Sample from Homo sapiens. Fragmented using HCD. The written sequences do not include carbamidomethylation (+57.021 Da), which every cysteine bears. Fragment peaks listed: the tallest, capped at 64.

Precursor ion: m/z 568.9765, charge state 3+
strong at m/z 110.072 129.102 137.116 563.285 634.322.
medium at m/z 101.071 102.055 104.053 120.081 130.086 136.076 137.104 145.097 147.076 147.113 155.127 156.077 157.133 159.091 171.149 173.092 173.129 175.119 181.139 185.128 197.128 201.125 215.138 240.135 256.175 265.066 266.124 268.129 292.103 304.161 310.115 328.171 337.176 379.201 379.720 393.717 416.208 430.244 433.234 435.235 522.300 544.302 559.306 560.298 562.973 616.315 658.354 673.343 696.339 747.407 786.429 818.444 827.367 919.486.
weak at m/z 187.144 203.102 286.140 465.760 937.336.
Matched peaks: immonium Q at 101.07; immonium E at 102.06; immonium M at 104.05; y1-H2O at 129.10; y1-NH3 at 130.09; y1 at 147.11; internal PST-H2O at 268.13; internal PST at 286.14; b5-H2O(2+) at 328.17; b5(2+) at 337.18; y3 at 379.20; b6(2+) at 393.72; b3 at 416.21; b7-H2O(2+) at 435.24; b4 at 544.30; precursor-H2O(3+) at 562.97; y5 at 563.29; y6-H2O at 616.32; y6 at 634.32; b5 at 673.34; y7 at 747.41; b6 at 786.43; y8 at 818.44; y9 at 919.49
Rank 1: RMQKEITALAPSTMK 99%
Modifications: none
Formula: C72H129N21O22S2
Monoisotopic mass: 1703.9062 Da
Backbone bonds with an ion: 10 of 14